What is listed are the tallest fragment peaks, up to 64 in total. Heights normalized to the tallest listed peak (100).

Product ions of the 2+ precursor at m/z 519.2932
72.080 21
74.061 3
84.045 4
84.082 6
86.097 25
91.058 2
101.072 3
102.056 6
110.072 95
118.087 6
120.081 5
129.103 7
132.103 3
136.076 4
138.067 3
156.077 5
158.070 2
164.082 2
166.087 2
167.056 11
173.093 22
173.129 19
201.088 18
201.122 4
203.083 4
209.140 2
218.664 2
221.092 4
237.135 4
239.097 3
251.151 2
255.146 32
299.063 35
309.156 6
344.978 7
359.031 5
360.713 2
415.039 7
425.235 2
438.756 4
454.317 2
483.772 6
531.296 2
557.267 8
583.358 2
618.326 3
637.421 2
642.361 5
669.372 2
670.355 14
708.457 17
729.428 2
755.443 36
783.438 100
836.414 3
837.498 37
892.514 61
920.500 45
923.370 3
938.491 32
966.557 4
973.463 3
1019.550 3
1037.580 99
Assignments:
72.080 immonium V
84.045 immonium E-H2O
86.097 immonium L/I
102.056 immonium E
110.072 immonium H
118.087 y1
173.093 a2
201.088 b2
237.135 y2-H2O
251.151 internal LH
255.146 y2
454.317 internal ARLL
483.772 y8^2
557.267 b5
637.421 y5
642.361 a6
670.355 b6
708.457 y6
755.443 a7
783.438 b7
837.498 y7
920.500 b8
1037.580 p
Best hit: AEEARLLHV - 0.99
Modified residues: none
Formula: C45H76N14O14
Theoretical neutral mass: 1036.5665 Da
Explained intensity: 68%
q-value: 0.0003
Protein's organism: Homo sapiens
Neutral mass: 1036.572 Da
Order taken from the database: none

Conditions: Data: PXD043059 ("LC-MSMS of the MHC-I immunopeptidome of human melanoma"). This sample is of Homo sapiens origin. Recorded for this sample: extract: MHC class I immunoprecipitated peptides. Peptides analyzed as is, no protease digest. The mass spectrometer used for acquisition was orbitrap.